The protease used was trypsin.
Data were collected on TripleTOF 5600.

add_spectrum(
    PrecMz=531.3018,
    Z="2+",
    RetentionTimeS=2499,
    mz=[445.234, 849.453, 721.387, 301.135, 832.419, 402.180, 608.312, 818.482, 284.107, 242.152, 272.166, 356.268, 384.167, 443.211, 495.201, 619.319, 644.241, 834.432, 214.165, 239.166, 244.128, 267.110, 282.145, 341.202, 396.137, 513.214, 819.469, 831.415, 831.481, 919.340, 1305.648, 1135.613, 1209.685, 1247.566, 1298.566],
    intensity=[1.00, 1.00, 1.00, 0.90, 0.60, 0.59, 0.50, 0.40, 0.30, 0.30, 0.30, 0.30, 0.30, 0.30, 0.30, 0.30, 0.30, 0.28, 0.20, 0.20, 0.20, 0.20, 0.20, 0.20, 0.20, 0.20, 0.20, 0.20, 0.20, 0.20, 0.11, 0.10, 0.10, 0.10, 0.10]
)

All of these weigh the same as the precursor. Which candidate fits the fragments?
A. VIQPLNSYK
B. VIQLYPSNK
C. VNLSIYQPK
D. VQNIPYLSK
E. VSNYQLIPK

B, namely VIQLYPSNK.

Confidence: confident
Peak assignments: 244.13 [y2-17] | 445.23 [y4] | 608.31 [y5] | 721.39 [y6] | 832.42 [y7-17] | 849.45 [y7]